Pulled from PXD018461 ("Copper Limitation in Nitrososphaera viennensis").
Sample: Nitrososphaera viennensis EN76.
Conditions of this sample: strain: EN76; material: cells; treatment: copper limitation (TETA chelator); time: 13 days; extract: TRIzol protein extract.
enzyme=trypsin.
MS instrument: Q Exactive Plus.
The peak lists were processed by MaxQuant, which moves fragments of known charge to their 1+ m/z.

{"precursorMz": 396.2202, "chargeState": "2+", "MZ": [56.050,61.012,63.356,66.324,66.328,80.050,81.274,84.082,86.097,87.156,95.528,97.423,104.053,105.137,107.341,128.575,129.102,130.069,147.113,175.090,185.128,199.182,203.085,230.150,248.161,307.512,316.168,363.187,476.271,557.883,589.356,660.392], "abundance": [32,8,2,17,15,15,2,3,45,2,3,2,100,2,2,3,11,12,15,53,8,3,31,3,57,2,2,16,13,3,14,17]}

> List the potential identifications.
MAIIDTK
Probability correct: 0.99

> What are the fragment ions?
147.113,y1
248.161,y2
363.187,y3
476.271,y4
589.356,y5
660.392,y6
203.085,b2
316.168,b3
129.102,y1-H2O
230.150,y2-H2O
175.090,a2
185.128,internal AI
84.082,imm(K-NH3)
86.097,imm(L/I)
104.053,imm(M)

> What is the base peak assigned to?
The signal at m/z 104.053 corresponds to imm(M), namely the immonium ion of methionine.

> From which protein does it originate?
Proteasome subunit alpha (psmA1, A0A060HMB0), residues 211 to 217.

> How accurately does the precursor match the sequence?
Calculation gives m/z 396.2202, hence an error of 0.0 ppm.